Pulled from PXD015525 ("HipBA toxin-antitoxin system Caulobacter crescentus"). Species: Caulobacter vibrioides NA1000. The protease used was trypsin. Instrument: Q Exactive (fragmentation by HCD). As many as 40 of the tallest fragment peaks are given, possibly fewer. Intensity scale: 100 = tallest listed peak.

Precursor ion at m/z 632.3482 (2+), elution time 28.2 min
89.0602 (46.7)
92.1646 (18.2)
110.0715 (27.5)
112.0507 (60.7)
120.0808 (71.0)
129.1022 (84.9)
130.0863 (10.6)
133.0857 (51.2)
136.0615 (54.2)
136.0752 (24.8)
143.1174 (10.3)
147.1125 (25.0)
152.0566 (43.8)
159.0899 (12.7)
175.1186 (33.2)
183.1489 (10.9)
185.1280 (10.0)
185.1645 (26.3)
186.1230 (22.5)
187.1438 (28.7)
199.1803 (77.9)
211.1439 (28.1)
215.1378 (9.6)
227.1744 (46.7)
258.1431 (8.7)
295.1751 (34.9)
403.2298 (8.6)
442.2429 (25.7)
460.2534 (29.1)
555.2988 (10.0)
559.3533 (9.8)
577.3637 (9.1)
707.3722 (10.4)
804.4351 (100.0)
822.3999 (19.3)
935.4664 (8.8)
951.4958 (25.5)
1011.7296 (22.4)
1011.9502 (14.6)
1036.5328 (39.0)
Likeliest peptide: [Formyl]-VGKFPFLANSR
Confidence in the match: very low, 25%
Not ruled out: something else (medium, 75%)
Measured neutral mass: 1262.682 Da
Matched peaks: 175.1186 [y1] | 707.3722 [y6] | 804.4351 [y7] | 951.4958 [y8] | 460.2534 [b4] | 295.1751 [b3-H2O] | 442.2429 [b4-H2O] | 120.0808 [imm. F]